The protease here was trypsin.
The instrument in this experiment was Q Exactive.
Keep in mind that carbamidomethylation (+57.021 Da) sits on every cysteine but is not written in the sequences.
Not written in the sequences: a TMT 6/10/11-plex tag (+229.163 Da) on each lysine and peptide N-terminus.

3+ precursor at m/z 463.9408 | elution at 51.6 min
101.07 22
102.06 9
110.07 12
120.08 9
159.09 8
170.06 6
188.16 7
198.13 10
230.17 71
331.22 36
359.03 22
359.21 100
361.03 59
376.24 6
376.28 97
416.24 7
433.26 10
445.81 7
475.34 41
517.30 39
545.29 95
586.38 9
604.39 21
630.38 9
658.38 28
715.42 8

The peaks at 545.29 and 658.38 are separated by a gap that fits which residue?
It works out to 113.09, which fits leucine or isoleucine (L/I) (residue mass 113.08).

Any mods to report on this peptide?
None.

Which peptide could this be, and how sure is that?
EWLQEVK, 99%

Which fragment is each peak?
  101.07 immonium Q
  102.06 immonium E
  159.09 immonium W
  230.17 whole tag
  331.22 a1
  359.21 b1
  376.28 y1
  475.34 y2
  517.30 a2
  545.29 b2
  586.38 y3-H2O
  604.39 y3
  630.38 a3
  658.38 b3
  715.42 y4-NH3

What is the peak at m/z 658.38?
m/z 658.38 is assigned as b3, that is, the first 3 residues (EWL), charge 1+.

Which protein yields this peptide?
Aspartate aminotransferase, mitochondrial (got2a, Q7SYK7), residues 337 to 343.